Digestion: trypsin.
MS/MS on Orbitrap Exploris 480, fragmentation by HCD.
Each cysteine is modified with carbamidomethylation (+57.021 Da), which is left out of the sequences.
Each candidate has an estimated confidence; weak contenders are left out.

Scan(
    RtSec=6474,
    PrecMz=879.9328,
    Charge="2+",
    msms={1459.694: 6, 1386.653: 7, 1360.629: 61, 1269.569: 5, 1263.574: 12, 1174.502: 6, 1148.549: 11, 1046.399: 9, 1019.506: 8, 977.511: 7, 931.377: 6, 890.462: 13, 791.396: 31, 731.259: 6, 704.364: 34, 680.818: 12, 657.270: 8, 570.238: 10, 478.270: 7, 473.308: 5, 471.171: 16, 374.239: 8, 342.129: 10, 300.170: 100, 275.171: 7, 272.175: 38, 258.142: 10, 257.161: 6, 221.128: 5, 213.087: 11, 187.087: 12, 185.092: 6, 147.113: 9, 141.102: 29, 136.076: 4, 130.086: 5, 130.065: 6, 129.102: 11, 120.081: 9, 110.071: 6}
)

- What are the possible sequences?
  1) LWVPDEEVSPETMVK | 0.99

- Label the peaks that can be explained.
  b2	300.170
y12	1360.629
a2	272.175
y6	704.364
y7	791.396
internal PDEE	471.171
y8	890.462
y12²⁺	680.818
y11	1263.574
y10	1148.549
internal PD	213.087
y1-H2O	129.102
internal PDEEV	570.238
internal PDE	342.129
y1	147.113
y9	1019.506
internal PDEEVS	657.270
y4	478.270
internal SP	185.092
y13	1459.694
y1-NH3	130.086

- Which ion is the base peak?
  The peak at m/z 300.170 is the ion b2, which here means the first 2 residues (LW), charge 1+.